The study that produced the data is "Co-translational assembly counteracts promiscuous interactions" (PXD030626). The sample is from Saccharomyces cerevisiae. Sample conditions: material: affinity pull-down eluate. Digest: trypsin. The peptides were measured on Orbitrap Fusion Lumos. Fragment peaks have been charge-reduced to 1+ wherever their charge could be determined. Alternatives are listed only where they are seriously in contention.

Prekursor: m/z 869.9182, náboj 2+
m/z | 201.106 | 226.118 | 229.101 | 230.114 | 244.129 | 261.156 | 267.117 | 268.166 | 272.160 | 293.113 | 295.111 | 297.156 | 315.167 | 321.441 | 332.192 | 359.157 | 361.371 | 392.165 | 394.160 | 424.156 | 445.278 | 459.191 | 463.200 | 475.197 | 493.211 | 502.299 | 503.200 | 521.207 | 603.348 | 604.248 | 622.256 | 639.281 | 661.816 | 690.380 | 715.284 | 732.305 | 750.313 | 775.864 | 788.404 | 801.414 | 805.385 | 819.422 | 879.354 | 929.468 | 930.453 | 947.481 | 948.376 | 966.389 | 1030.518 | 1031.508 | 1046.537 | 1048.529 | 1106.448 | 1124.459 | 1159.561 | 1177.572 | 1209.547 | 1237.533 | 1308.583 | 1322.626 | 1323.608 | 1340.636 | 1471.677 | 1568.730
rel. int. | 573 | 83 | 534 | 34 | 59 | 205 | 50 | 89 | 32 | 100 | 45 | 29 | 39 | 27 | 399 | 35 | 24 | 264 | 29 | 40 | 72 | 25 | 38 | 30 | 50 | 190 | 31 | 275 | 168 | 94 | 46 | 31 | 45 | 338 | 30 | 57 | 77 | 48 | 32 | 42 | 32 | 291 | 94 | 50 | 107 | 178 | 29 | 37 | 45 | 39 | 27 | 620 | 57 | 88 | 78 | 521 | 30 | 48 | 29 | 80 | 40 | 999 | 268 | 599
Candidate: AVPMYETQESTGIANK
Chance of being right: 0.99
Elemental formula: C74H119N19O27S
Theoretical neutral mass: 1737.8244 Da
Error: -1.4 ppm
Matched intensity: 89%
Cleavages seen: 13 of 15
Protein match: Bud site selection protein 27 (BUD27, P43573)
Protein positions: 368-383
Measured neutral mass: 1737.822 Da
Cleavage: one end was not made by the enzyme
Matched peaks: y(2)+ 261.156, y(3)+ 332.192, y(4)+ 445.278, y(5)+ 502.299, y(6)+ 603.348, y(7)+ 690.380, y(8)+ 819.422, y(9)+ 947.481, y(10)+ 1048.529, y(11)+ 1177.572, y(12)+ 1340.636, y(13)+ 1471.677, y(14)+ 1568.730, b(3)+ 268.166, b(11)+ 1237.533, y(2)-NH3+ 244.129, y(3)-NH3+ 315.167, y(8)-H2O+ 801.414, y(9)-H2O+ 929.468, y(9)-NH3+ 930.453, y(10)-H2O+ 1030.518, y(10)-NH3+ 1031.508, y(11)-H2O+ 1159.561, y(12)-H2O+ 1322.626, y(12)-NH3+ 1323.608, y(12)-H2O++ 661.816, y(14)-H2O++ 775.864, a(11)+ 1209.547, internal PM-CO 201.106, internal PM 229.101, internal TQ 230.114, internal MY-CO 267.117, internal TGI 272.160, internal YE 293.113, internal MY 295.111, internal ETQ 359.157, internal PMY 392.165, internal YET 394.160, internal MYE 424.156, internal PMYE 521.207, internal PMYET 622.256, internal PMYETQ 750.313